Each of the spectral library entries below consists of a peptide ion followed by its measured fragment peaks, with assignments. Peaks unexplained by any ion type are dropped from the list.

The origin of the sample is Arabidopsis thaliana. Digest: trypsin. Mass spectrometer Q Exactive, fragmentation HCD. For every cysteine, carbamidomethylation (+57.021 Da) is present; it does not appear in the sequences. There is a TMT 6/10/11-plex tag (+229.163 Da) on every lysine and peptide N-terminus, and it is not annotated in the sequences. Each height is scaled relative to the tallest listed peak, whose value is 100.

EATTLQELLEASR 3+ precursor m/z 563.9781
158.092 : 6 y1-NH3
175.119 : 15 y1
215.139 : 7 int TL
230.113 : 3 int QE-CO
230.169 : 5 intact tag
240.097 : 4 int QE-H2O
242.149 : 6 int LQ
243.132 : 8 int EL
245.123 : 7 y2-NH3
258.108 : 12 int QE
262.150 : 6 y2
314.170 : 4 int LEA
316.160 : 5 y3-NH3
333.187 : 26 y3
359.212 : 8 b1
430.249 : 11 b2
444.219 : 5 y4-H2O
445.208 : 3 y4-NH3
462.230 : 44 y4
464.244 : 8 y8-H2O(2+)
513.287 : 11 b3-H2O
531.297 : 24 b3
575.314 : 70 y5
604.349 : 10 a4
614.334 : 56 b4-H2O
632.344 : 100 b4
688.397 : 40 y6
717.434 : 7 a5
727.417 : 12 b5-H2O
745.429 : 44 b5
799.433 : 6 y7-H2O
817.441 : 48 y7
873.487 : 17 b6
927.492 : 6 y8-H2O
928.476 : 16 y8-NH3
945.497 : 23 y8
974.536 : 4 a7
985.503 : 4 b7-NH3
1002.529 : 22 b7
Certainty: 0.99

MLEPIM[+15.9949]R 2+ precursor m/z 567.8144
158.092 : 9 y1-NH3
175.119 : 42 y1
230.170 : 83 intact tag
305.125 : 6 y2-NH3
333.215 : 11 a1
361.209 : 26 b1
468.293 : 49 y4-CH4SO
474.291 : 21 b2
532.288 : 8 y4
575.338 : 10 a3
597.333 : 5 y5-CH4SO
603.337 : 100 b3
700.393 : 20 b4
710.420 : 18 y6-CH4SO
785.479 : 35 a5
813.474 : 30 b5
896.503 : 14 b6-CH4SO
Certainty: 0.98

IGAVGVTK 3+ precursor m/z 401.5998
157.097 : 2 int VG
173.128 : 1 int VT-CO
201.123 : 1 int VT
230.170 : 25 intact tag
239.165 : 3 y2(2+)
258.145 : 1 int GVT
308.205 : 2 y4-H2O(2+)
315.259 : 8 a1
343.253 : 11 b1
358.228 : 1 y5-NH3(2+)
359.249 : 1 y1-NH3
372.281 : 1 a2
376.275 : 48 y1
443.318 : 31 a3
459.312 : 3 y2-H2O
471.312 : 100 b3
477.323 : 96 y2
542.386 : 13 a4
558.384 : 1 y3-H2O
570.381 : 27 b4
576.391 : 5 y3
599.406 : 3 a5
615.403 : 4 y4-H2O
627.402 : 68 b5
633.413 : 13 y4
698.476 : 3 a6
726.472 : 2 b6
Certainty: 0.99

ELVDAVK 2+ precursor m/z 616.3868
230.170 : 77 intact tag
331.217 : 23 a1
359.212 : 61 b1
376.275 : 59 y1
444.302 : 11 a2
472.296 : 47 b2
475.343 : 19 y2
543.372 : 6 a3
546.381 : 85 y3
571.366 : 33 b3
644.381 : 4 y4-NH3
661.408 : 49 y4
686.391 : 100 b4
729.432 : 4 a5
757.428 : 44 b5
760.477 : 34 y5
828.503 : 8 a6
856.498 : 34 b6
873.561 : 35 y6
Certainty: 0.99